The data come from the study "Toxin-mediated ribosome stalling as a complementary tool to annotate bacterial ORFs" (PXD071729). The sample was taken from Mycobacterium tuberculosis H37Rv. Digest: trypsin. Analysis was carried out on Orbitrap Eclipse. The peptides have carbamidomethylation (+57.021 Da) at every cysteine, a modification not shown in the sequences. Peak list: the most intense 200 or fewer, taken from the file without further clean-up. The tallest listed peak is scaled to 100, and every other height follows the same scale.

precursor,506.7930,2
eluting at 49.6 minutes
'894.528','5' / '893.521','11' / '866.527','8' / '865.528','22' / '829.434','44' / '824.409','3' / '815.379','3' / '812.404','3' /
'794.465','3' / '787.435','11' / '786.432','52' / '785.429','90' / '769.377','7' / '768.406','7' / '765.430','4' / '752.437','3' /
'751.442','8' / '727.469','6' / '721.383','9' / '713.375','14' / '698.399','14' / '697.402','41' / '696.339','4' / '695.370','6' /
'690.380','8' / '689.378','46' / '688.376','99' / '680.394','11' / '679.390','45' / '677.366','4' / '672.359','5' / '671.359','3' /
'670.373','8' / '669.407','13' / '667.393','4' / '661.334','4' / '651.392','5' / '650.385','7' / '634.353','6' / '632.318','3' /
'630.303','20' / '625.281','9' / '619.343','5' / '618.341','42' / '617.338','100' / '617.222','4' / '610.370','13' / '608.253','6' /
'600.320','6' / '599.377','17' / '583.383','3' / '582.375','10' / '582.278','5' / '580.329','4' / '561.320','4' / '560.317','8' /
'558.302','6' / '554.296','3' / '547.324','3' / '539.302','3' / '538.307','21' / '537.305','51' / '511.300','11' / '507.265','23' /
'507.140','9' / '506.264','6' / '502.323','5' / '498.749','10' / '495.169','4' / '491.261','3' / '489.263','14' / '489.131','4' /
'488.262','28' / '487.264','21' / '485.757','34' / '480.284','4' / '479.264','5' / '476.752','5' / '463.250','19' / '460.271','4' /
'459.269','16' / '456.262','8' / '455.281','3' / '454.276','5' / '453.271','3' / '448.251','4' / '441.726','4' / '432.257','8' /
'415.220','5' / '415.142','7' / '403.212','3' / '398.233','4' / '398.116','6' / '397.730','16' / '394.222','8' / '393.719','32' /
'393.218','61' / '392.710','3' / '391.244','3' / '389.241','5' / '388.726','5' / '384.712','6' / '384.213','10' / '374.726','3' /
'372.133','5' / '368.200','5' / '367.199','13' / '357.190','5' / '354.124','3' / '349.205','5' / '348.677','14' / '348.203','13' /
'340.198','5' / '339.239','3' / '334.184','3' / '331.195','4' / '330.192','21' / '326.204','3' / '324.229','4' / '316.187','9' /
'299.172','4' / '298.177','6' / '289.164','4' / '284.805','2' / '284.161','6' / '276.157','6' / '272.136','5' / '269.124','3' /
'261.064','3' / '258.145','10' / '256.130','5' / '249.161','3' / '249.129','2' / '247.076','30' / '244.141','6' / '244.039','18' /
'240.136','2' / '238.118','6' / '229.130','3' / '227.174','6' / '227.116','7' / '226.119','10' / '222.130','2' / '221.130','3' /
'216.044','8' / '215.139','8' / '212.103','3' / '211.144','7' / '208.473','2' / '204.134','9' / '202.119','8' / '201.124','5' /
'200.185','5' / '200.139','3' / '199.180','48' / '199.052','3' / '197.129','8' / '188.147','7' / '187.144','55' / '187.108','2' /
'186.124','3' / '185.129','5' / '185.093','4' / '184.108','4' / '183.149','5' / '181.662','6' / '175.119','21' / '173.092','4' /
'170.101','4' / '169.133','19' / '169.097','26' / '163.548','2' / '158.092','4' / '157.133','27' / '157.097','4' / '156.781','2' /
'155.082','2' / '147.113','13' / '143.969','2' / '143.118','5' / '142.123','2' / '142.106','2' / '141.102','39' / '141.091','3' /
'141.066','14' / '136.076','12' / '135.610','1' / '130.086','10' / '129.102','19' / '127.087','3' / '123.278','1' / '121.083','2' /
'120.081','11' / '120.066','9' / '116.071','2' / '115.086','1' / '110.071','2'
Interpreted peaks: y1 at 120.07, y3 at 316.19, b2 at 244.14, b4 at 454.28, b5 at 511.30, b6 at 610.37, b7 at 697.40, b8(2+) at 397.73, b9 at 893.52, y2-H2O at 201.12, y3-H2O at 298.18, y8-H2O at 751.44, b2-NH3 at 227.12, b7-H2O at 679.39, b7-H2O(2+) at 340.20, b8-H2O(2+) at 388.73, a6 at 582.38, a7 at 669.41, a9 at 865.53, b8(2+) isotope at 398.23, b4 isotope at 455.28, a6 isotope at 583.38, b7-H2O isotope at 680.39, b7 isotope at 698.40, a9 isotope at 866.53, b9 isotope at 894.53
Match: SRPIGVSPVT
Certainty: 90%
Modifications: none | Elemental formula: C44H77N13O14 | Monoisotopic mass: 1011.5713 Da | Share of listed intensity explained: 14% | Cleavages seen: 7 of 9 | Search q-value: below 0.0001 | Protein match: Polyketide cyclase / dehydrase and lipid transport (Rv2186c, O53520) | Location: 120-129 | Taxon: Mycobacterium tuberculosis | Residues the ladder does not order: S1-R2, P3-I4
Likely also present: LIPAGTGINR, 2+, precursor 506.30. Ions: y1 at 175.12, b2 at 227.17, y2 at 289.16, b3 at 324.23, y4 at 459.27, y5 at 560.32, y6 at 617.34, y7 at 688.38, y8 at 785.43